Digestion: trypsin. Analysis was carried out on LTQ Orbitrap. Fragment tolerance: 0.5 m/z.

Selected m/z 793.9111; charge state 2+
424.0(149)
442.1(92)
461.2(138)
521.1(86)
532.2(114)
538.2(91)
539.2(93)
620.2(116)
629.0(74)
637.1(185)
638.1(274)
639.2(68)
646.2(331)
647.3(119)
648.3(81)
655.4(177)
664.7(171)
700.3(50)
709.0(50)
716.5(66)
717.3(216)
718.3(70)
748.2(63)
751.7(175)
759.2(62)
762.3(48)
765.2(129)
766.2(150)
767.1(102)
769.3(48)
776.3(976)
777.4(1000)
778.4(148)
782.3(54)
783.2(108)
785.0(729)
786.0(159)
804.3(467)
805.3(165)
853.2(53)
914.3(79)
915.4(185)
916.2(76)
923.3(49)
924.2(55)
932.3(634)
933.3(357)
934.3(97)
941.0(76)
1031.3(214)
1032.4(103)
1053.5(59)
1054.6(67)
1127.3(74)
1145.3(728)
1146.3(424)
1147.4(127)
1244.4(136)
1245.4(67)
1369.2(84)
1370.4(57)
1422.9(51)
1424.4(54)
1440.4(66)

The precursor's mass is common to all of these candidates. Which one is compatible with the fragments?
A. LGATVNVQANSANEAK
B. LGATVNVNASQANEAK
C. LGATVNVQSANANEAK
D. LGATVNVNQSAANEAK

(C)

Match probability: 0.99
Identified fragments: 424.0 b5-H2O; 442.1 b5; 461.2 y4; 532.2 y5; 538.2 b6-H2O; 539.2 b6-NH3; 637.1 b7-H2O; 638.1 b7-NH3; 639.2 b7-NH3+i; 646.2 y6; 647.3 y6+i; 655.4 b7; 709.0 y14^2; 717.3 y7; 718.3 y7+i; 765.2 b8-H2O; 766.2 b8-NH3; 783.2 b8; 785.0 prec-H2O^2; 804.3 y8; 805.3 y8+i; 914.3 y9-H2O; 915.4 y9-NH3; 916.2 y9-NH3+i; 923.3 b10-H2O; 924.2 b10-NH3; 932.3 y9; 933.3 y9+i; 1031.3 y10; 1032.4 y10+i; 1145.3 y11; 1146.3 y11+i; 1244.4 y12; 1245.4 y12+i; 1440.4 b15